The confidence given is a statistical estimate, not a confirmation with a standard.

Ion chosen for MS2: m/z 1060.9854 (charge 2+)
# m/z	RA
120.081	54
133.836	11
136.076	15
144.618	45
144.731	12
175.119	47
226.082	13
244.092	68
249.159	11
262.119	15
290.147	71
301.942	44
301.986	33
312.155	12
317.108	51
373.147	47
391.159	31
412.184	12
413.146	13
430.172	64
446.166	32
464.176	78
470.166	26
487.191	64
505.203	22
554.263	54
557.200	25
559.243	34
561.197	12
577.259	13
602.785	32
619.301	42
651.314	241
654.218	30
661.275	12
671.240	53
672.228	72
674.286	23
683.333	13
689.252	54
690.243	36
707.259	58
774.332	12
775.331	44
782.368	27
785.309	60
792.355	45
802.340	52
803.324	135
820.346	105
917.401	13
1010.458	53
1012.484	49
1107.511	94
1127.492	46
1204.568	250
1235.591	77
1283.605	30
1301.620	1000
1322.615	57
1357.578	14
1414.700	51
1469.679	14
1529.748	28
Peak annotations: 120.081: immonium F; 136.076: immonium Y; 175.119: y1; 226.082: b2-H2O; 244.092: b2; 262.119: internal-NF; 290.147: y2; 317.108: internal-GGSD; 373.147: b3-H2O; 391.159: b3; 430.172: b4-H2O; 487.191: b5-H2O; 505.203: b5; 554.263: y9²⁺; 602.785: y10²⁺; 619.301: y5; 651.314: y11²⁺; 689.252: b7-H2O; 690.243: b7-NH3; 707.259: b7; 782.368: y6; 792.355: a8; 802.340: b8-H2O; 803.324: b8-NH3; 820.346: b8; 917.401: b9; 1010.458: y8; 1107.511: y9; 1204.568: y10; 1283.605: y11-H2O; 1301.620: y11; 1414.700: y12; 1529.748: y13
What it could be:
* ENFGGSDLPPPPMYTLDDR (confidence 99%)
Modifications: none
Precursor mass error: +2.0 ppm
Explained intensity: 75%
Residues the ladder does not order: E1-N2, P12-M13, T15-D17

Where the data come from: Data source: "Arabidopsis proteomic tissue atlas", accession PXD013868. The sample analysed here came from Arabidopsis thaliana. Experimental condition: strain: Columbia-0; genotype: wild type. Proteins were subjected to digestion with trypsin. The measurements used Q Exactive HF as the mass spectrometer and HCD for fragmentation.